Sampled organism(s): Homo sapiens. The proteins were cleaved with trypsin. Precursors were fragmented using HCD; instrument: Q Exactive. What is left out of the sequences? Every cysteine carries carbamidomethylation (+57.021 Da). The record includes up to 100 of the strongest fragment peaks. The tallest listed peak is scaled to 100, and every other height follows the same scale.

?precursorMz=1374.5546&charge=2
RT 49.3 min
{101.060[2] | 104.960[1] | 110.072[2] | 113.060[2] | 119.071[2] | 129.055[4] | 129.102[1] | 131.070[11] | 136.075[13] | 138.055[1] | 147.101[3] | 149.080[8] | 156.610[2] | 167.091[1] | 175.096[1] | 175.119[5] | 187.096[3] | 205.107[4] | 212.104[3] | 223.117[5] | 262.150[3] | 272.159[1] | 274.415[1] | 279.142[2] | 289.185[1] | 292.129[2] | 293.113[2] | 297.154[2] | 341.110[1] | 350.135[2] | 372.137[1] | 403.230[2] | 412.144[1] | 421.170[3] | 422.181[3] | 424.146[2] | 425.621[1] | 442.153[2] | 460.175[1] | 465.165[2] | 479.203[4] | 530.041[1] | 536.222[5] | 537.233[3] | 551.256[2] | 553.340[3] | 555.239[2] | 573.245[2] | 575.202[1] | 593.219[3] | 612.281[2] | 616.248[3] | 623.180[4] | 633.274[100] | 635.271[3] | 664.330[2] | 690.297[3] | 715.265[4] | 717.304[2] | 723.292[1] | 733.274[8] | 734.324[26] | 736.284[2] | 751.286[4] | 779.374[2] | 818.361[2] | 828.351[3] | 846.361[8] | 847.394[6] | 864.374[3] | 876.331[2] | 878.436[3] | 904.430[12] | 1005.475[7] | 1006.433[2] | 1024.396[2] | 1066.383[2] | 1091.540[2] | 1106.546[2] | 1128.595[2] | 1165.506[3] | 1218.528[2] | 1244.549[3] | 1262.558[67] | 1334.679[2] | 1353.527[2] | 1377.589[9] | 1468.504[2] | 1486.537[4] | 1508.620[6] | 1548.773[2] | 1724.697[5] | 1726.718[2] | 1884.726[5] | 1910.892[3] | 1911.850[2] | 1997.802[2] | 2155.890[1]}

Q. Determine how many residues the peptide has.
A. It contains 26 residues.

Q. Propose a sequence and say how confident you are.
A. AGYEGDGTLCSEMDPCTGLTPGGCSR [0.99]

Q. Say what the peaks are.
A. 136.075 [imm. Y], 175.119 [y1+], 212.104 [int. PGG], 262.150 [y2+], 272.159 [int. GTL], 292.129 [b3+], 293.113 [int. YE], 350.135 [int. GYE], 421.170 [b4+], 422.181 [y3+], 479.203 [y4+], 536.222 [y5+], 575.202 [b6-H2O+], 593.219 [b6+], 616.248 [y6-NH3+], 633.274 [y6+], 717.304 [y7-NH3+], 723.292 [a8+], 733.274 [b8-H2O+], 734.324 [y7+], 751.286 [b8+], 846.361 [b9-H2O+], 864.374 [b9+], 904.430 [y9+], 1005.475 [y10+], 1024.396 [b10+], 1165.506 [y11+], 1244.549 [y12-H2O+], 1262.558 [y12+], 1377.589 [y13+], 1486.537 [b14+], 1508.620 [y14+], 1724.697 [y16+], 1884.726 [y17+], 1997.802 [y18+], 2155.890 [y20+]

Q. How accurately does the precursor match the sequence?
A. The computed m/z is 1374.5539; the error is therefore +0.5 ppm.

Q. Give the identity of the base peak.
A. The peak at m/z 633.274 is the ion y6+, which here means the last 6 residues (PGGCSR), charge 1+.